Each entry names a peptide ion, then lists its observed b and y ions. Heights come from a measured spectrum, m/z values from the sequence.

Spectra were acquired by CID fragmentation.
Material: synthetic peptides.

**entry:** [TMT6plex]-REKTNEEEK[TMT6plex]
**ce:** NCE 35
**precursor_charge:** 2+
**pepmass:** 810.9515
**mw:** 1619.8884
m/z          相対強度         帰属
--------------------------------------
372.732      900          b4++
376.276      9198         y1+
386.271      400          b1+
489.751      600          y6++
494.275      400          b6++
505.318      3300         y2+
515.314      3000         b2+
553.798      600          y7++
558.796      400          b7++
618.319      4899         y8++
623.317      9999         b8++
634.361      2300         y3+
643.409      2600         b3+
744.457      3000         b4+
763.404      1600         y4+
858.500      400          b5+
877.446      300          y5+
978.494      1300         y6+
987.542      700          b6+
1106.589     2300         y7+
1116.585     4199         b7+
1235.632     100          y8+
1245.627     5898         b8+

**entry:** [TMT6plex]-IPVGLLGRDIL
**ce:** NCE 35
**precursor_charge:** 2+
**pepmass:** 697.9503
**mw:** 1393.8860
m/z          相対強度         帰属
--------------------------------------
343.254      5297         b1+
440.307      100          b2+
518.347      900          b8++
526.827      800          y10++
573.336      400          y5+
575.861      3501         b9++
596.397      400          b4+
632.403      900          b10++
686.420      300          y6+
709.481      800          b5+
799.504      200          y7+
822.565      700          b6+
856.525      900          y8+
879.586      200          b7+
955.594      300          y9+
1035.688     400          b8+
1052.646     9999         y10+

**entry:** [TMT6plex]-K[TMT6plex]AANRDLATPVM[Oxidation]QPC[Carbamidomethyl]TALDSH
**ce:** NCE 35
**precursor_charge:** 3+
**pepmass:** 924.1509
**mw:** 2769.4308
m/z          相対強度         帰属
--------------------------------------
358.136      714          y3+
471.220      476          y4+
500.327      476          b5++
542.257      476          y5+
557.840      3095         b6++
587.428      476          b1+
614.382      714          b7++
643.305      476          y6+
649.901      2380         b8++
658.465      1190         b2+
686.305      1190         y12++
700.425      3808         b9++
729.502      476          b3+
748.951      238          b10++
798.485      2380         b11++
803.335      238          y7+
843.545      2142         b4+
872.003      2619         b12++
900.388      3332         y8+
936.032      3571         b13++
984.559      238          b14++
1028.447     238          y9+
1064.574     714          b15++
1114.673     1428         b6+
1150.616     2856         b17++
1175.482     2380         y10+
1207.158     3571         b18++
1227.757     238          b7+
1264.672     9999         b19++
1274.550     238          y11+
1298.794     1904         b8+
1308.188     4047         b20++
1371.603     1666         y12+
1399.842     1190         b9+
1472.651     238          y13+
1595.963     476          b11+
1656.772     238          y15+

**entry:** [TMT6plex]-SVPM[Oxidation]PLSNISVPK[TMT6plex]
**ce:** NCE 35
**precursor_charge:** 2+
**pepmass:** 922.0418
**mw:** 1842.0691
m/z          相対強度         帰属
--------------------------------------
317.202      900          b1+
376.276      600          y1+
416.271      3000         b2+
473.328      9999         y2+
513.323      100          b3+
572.397      600          y3+
592.366      600          y9++
659.429      1700         y4+
660.359      900          b4+
714.410      1100         y11++
763.944      300          y12++
772.513      600          y5+
870.496      500          b6+
886.556      700          y6+
957.528      300          b7+
973.588      800          y7+
1071.571     400          b8+
1086.672     100          y8+
1183.725     1999         y9+
1184.655     1100         b9+
1271.687     700          b10+
1370.755     3401         b11+
1427.813     3000         y11+

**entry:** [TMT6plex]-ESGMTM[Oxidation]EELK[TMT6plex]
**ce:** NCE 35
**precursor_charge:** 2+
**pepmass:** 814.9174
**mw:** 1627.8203
m/z          相対強度         帰属
--------------------------------------
359.213      4306         b1+
376.276      8749         y1+
446.245      2361         b2+
447.744      695          y5++
489.360      9999         y2+
498.268      139          y6++
503.266      2221         b3+
563.788      278          y7++
592.299      555          y8++
618.402      6528         y3+
634.307      4860         b4+
635.815      1250         y9++
735.354      4582         b5+
747.445      5556         y4+
882.390      1805         b6+
894.480      2361         y5+
995.528      4028         y6+
1011.432     3889         b7+
1126.569     1250         y7+
1140.475     8334         b8+
1183.590     2778         y8+
1253.559     6943         b9+
1270.622     5971         y9+

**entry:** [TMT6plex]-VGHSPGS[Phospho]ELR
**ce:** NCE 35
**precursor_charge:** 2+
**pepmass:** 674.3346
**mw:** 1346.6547
m/z          相対強度         帰属
--------------------------------------
288.203      5497         y2+
329.239      1300         b1+
369.663      300          y6++
386.260      1300         b2+
413.179      100          y7++
417.246      2099         y3+
466.215      300          b7++
481.708      500          y8++
510.219      300          y9++
523.319      3200         b3+
530.737      700          b8++
584.244      1000         y4+
587.279      1000         b9++
610.351      9999         b4+
641.265      9198         y5+
707.404      700          b5+
738.318      3401         y6+
764.425      400          b6+
825.350      1500         y7+
931.424      600          b7+
962.409      6298         y8+
1019.431     1300         y9+
1060.466     800          b8+
1173.550     1400         b9+

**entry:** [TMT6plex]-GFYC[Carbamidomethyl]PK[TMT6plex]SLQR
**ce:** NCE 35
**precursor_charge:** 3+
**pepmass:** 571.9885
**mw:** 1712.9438
m/z          相対強度         帰属
--------------------------------------
175.119      800          y1+
252.150      100          y4++
287.192      400          b1+
303.178      200          y2+
416.262      200          y3+
434.260      1200         b2+
479.306      1400         y6++
503.294      500          y4+
559.321      700          y7++
597.323      1500         b3+
606.336      3798         b6++
640.853      2099         y8++
649.852      3401         b7++
706.394      5297         b8++
714.387      1200         y9++
757.354      1500         b4+
770.423      9999         b9++
957.604      300          y6+

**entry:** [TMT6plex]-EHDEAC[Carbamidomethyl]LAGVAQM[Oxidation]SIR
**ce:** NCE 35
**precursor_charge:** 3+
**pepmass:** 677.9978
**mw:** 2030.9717
m/z          相対強度         帰属
--------------------------------------
248.639      300          b2++
288.203      300          y2+
306.153      100          b3++
361.187      200          y6++
370.674      400          b4++
375.235      800          y3+
406.193      800          b5++
410.721      300          y7++
439.232      200          y8++
474.750      300          y9++
486.208      5097         b6++
496.272      200          b2+
522.270      1000         y4+
531.292      300          y10++
542.750      5600         b7++
578.269      8197         b8++
606.779      9999         b9++
611.299      600          b3+
646.826      1000         y12++
650.329      3401         y5+
656.314      3899         b10++
691.832      1600         b11++
711.347      100          y13++
721.366      5297         y6+
740.341      400          b4+
755.862      1200         b12++
811.378      700          b5+
820.435      1300         y7+
829.379      1999         b13++
837.390      200          y15++
872.895      1100         b14++
877.456      5698         y8+
929.437      1700         b15++
948.493      2199         y9+
971.409      300          b6+
1061.577     500          y10+
1084.493     400          b7+
1155.530     300          b8+
1212.552     100          b9+

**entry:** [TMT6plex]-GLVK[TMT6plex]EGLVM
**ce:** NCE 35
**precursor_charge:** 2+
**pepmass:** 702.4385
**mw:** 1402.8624
m/z          相対強度         帰属
--------------------------------------
287.192      200          b1+
400.276      600          b2+
428.805      700          b4++
493.326      2400         b5++
499.344      500          b3+
521.837      1800         b6++
578.379      9999         b7++
627.913      9999         b8++
856.602      200          b4+
905.533      700          y6+
1004.601     400          y7+
1117.685     200          y8+
1155.750     100          b7+

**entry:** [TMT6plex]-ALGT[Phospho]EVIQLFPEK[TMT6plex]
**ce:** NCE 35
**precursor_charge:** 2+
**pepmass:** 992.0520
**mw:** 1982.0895
m/z          相対強度         帰属
--------------------------------------
301.207      500          b1+
376.276      3200         y1+
414.291      900          b2+
471.313      600          b3+
505.318      500          y2+
601.871      700          y8++
602.371      9999         y3+
652.327      200          b4+
666.392      300          y9++
749.440      5898         y4+
756.899      200          y10++
781.369      1000         b5+
785.410      400          y11++
841.952      500          y12++
862.524      2800         y5+
880.438      3000         b6+
993.522      300          b7+
1103.666     3899         y7+
1121.581     2099         b8+
1202.735     1800         y8+
1234.665     2400         b9+
1331.777     2900         y9+
1381.733     3701         b10+
1512.791     100          y10+
1569.813     200          y11+
1607.828     600          b12+
1682.897     300          y12+

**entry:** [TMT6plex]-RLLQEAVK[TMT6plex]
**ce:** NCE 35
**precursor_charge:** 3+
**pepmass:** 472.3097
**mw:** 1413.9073
m/z          相対強度         帰属
--------------------------------------
188.642      200          y1++
193.639      900          b1++
238.176      300          y2++
250.181      500          b2++
306.723      1500         b3++
370.753      2900         b4++
376.276      9999         y1+
386.271      500          b1+
402.245      200          y5++
435.274      9701         b5++
458.787      600          y6++
475.344      700          y2+
499.355      200          b2+
515.329      200          y7++
520.327      3701         b7++
546.381      6401         y3+
612.439      900          b3+
675.424      2500         y4+
740.498      500          b4+
803.482      300          y5+
869.541      500          b5+
916.567      300          y6+
940.578      400          b6+
1039.646     200          b7+

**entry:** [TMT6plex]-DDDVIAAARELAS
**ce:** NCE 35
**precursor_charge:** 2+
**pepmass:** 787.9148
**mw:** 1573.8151
m/z          相対強度         帰属
--------------------------------------
345.197      1200         b1+
460.224      3100         b2+
558.306      200          y11++
575.251      9999         b3+
578.812      1500         b9++
643.333      2099         b10++
646.352      900          y6+
674.319      3300         b4+
699.875      3501         b11++
717.389      1000         y7+
735.393      7001         b12++
858.441      2400         b6+
901.510      1800         y9+
929.478      1700         b7+
1000.515     9999         b8+
1115.605     3999         y11+
1230.632     2099         y12+
1398.743     100          b11+

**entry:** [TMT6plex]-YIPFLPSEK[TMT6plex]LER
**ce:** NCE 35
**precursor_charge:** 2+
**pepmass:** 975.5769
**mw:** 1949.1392
m/z          相対強度         帰属
--------------------------------------
393.234      2600         b1+
506.318      3401         b2+
722.922      1200         y10++
750.439      600          b4+
774.503      600          y4+
779.464      800          y11++
863.523      1300         b5+
888.521      500          b11++
960.576      100          b6+
1087.631     2199         y7+
1176.650     300          b8+
1200.715     500          y8+
1347.783     200          y9+
1444.836     9999         y10+
1557.920     1200         y11+
1776.035     600          b11+

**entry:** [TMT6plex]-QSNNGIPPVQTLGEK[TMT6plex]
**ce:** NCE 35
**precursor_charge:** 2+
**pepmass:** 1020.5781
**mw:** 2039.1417
m/z          相対強度         帰属
--------------------------------------
358.229      200          b1+
376.276      400          y1+
505.318      200          y2+
559.304      300          b3+
562.340      600          y3+
599.356      200          y9++
673.347      600          b4+
675.424      400          y4+
730.368      2300         b5+
776.472      500          y5+
798.451      400          y13++
843.452      6298         b6+
904.530      500          y6+
940.505      200          b7+
1003.599     600          y7+
1100.651     500          y8+
1136.626     300          b9+
1197.704     9999         y9+
1264.685     200          b10+
1310.788     100          y10+
1367.810     300          y11+
1478.816     200          b12+
1481.853     100          y12+
1664.880     300          b14+
1682.927     200          y14+